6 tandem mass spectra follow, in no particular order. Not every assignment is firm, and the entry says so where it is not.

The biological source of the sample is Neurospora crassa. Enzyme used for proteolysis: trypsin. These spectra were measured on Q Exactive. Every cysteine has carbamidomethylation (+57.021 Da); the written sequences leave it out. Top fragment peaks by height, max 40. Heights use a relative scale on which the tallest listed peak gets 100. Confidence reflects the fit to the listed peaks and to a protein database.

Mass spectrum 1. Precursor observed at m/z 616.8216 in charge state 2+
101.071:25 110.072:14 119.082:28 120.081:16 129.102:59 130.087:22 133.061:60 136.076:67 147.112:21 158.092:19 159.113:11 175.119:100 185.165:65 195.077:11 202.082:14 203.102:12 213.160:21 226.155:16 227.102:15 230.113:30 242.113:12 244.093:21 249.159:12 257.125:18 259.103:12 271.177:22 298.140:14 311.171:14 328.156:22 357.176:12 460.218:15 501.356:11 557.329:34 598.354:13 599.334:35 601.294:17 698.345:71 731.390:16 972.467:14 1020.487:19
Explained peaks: 129.102 y1-H2O+, 130.087 y1-NH3+, 147.112 y1+, 185.165 a2+, 213.160 b2+, 557.329 y5+, 731.390 y7+, 1020.487 y10+
Rank 1: VLDSSSSPALEK (75%) or anything else (25%)

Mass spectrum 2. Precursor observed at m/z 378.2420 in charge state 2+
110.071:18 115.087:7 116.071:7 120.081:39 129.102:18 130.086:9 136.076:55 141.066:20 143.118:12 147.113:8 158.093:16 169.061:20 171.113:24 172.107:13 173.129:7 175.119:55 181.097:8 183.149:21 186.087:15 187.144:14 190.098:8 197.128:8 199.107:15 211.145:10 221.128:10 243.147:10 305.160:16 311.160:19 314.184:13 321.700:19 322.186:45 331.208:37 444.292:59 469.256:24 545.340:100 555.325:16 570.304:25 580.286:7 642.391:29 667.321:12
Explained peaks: 172.107 y1-NH3+, 183.149 a2+, 211.145 b2+, 243.147 y2-NH3+, 314.184 y3-NH3+, 321.700 y6++, 331.208 y3+, 444.292 y4+, 545.340 y5+, 642.391 y6+
Rank 1: LPTIAAR[+14.0157] (55%) or anything else (45%)

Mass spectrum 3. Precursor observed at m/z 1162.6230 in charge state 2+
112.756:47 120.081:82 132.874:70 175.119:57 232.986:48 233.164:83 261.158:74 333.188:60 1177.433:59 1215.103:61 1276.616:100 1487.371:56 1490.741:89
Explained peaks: 120.081 imm. F, 175.119 y1+, 233.164 a2+, 261.158 b2+, 333.188 y3+, 1276.616 y11+, 1490.741 y13+
Rank 1: FITSLASLTLDTIQNLMQTGR at M+1 (80%) or anything else (20%)

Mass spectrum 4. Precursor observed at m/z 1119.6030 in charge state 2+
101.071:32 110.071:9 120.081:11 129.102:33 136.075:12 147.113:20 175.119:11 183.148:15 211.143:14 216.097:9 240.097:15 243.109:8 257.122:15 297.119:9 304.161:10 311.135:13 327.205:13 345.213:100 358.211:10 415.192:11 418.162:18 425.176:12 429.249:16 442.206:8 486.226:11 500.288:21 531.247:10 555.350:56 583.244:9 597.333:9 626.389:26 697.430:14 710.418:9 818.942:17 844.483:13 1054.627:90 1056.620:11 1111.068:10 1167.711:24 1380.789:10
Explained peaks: 101.071 imm. Q, 120.081 imm. F, 129.102 y1-H2O+, 147.113 y1+, 183.148 int. IP-CO, 211.143 int. IP, 216.097 int. SQ, 243.109 int. NQ, 257.122 int. QQ, 327.205 y3-H2O+, 345.213 y3+, 358.211 int. PIF, 415.192 b4+, 429.249 int. PIFA, 442.206 int. QQAN, 486.226 b5+, 500.288 int. PIFAA, 555.350 y5+, 583.244 b6-NH3+, 626.389 y6+, 697.430 y7+, 844.483 y8+, 1054.627 y10+, 1167.711 y11+
Rank 1: ASQQANQQN[+0.9840]VIPIFAAPLPTK at M+1 (35%) or ASQQAN[+0.9840]QQNVIPIFAAPLPTK at M+1 (25%) or ASQQANQQNVIPIFAAPLPTK at M+2 (10%) or ASQQANQ[+0.9840]QNVIPIFAAPLPTK at M+1 (10%) or anything else (20%)
Deamidation and a 13C precursor both add about 1 Da.

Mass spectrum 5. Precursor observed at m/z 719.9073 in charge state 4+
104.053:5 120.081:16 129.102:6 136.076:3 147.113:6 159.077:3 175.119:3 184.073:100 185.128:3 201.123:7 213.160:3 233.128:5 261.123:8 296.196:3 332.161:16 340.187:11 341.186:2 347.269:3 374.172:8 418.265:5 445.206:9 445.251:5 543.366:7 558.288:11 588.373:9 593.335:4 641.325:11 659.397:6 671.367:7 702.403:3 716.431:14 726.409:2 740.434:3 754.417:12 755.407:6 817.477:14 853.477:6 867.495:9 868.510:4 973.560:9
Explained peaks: 104.053 imm. M, 120.081 imm. F, 129.102 y1-H2O+, 136.076 imm. Y, 147.113 y1+, 201.123 y4-NH3++, 332.161 int. PYA, 374.172 int. PFE, 418.265 y4+, 445.206 int. PFEA, 445.251 int. IVTM, 558.288 int. PFEAL, 588.373 y6+, 641.325 b6+, 659.397 y7+, 716.431 y8+, 726.409 y15++, 754.417 b7+, 817.477 y9+, 867.495 b8+, 973.560 y11+
Rank 1: PVPFEALIPYAIIVTMFGVTGAGLSAIK at M+1 (90%)
PTMs: none
Molecular formula: C138H219N29O35S

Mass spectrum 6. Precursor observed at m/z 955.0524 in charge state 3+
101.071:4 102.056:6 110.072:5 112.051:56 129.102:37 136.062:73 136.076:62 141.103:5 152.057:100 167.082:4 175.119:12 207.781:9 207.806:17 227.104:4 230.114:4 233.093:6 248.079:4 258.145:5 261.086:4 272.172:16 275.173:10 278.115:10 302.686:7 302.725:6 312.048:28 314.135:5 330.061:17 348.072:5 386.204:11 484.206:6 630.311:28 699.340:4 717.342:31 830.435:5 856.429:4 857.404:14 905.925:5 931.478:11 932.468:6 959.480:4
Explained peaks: 101.071 imm. Q, 102.056 imm. E, 129.102 y1-H2O+, 136.076 imm. Y, 258.145 y2-NH3+, 261.086 b2-NH3+, 275.173 y2+, 278.115 b2+, 314.135 int. PTD, 386.204 y3-H2O+, 484.206 int. PEEQ, 630.311 y5+, 699.340 y6-H2O+, 717.342 y6+, 830.435 y7+, 931.478 y8+
Rank 1: YNDDGNS[+79.9663]PTDKQEEEETISPEEQK at M+1 (65%) or YNDDGN[+0.9840]S[+79.9663]PTDKQEEEETISPEEQK (10%) or YNDDGNSPT[+79.9663]DKQEEEETISPEEQK at M+1 (10%) or anything else (15%)